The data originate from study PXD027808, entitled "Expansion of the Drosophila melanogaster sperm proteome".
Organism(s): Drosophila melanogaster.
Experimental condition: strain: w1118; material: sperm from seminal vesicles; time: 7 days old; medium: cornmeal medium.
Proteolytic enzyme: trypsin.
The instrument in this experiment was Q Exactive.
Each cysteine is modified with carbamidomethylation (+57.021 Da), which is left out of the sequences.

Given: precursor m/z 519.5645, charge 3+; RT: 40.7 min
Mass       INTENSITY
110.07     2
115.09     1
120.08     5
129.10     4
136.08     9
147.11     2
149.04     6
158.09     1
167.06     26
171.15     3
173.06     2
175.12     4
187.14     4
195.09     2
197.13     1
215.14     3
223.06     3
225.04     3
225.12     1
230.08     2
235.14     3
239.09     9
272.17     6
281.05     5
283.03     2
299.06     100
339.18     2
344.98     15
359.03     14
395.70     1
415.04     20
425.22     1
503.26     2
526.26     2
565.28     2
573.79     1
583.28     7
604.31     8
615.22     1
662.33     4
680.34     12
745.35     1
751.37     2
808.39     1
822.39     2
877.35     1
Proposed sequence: YVGHSMSDPGTSYR 90%
Mods: none
Molecular formula: C66H97N19O23S
Monoisotopic mass: 1555.6725 Da
Backbone bonds with an ion: 5 of 13
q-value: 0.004
Protein's organism: Drosophila melanogaster
Observed mass: 1555.672 Da
Order not fixed by the main ion series: Y1-D8, S12-Y13
Annotation:
- 680.34: y6
- 136.08: immonium Y
- 583.28: y5
- 662.33: y6-H2O
- 175.12: y1
- 235.14: a2
- 565.28: y5-H2O
- 526.26: y4
- 110.07: immonium H
- 877.35: b8
- 425.22: y3
- 158.09: y1-NH3